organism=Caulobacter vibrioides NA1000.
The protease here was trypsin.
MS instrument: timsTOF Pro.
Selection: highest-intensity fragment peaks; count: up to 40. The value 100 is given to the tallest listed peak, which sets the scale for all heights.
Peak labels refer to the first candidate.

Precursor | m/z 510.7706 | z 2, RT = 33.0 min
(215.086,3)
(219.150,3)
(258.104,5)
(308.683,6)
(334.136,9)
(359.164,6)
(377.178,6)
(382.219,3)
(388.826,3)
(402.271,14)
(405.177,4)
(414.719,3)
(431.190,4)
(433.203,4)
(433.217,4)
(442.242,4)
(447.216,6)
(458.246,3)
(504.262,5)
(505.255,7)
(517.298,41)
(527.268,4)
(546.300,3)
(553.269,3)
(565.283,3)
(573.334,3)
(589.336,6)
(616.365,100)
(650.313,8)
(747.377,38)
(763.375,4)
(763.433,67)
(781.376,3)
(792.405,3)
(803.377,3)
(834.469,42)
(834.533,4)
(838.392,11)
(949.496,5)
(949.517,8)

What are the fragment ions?
258.104: b3
308.683: y6²⁺
382.219: y7²⁺
402.271: y4
405.177: b4
517.298: y5
616.365: y6
763.433: y7
834.469: y8
949.496: y9

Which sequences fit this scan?
ADAFVDALAK
How sure: 0.99

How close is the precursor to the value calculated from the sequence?
Error in ppm: -2.1 (calculated m/z 510.7717).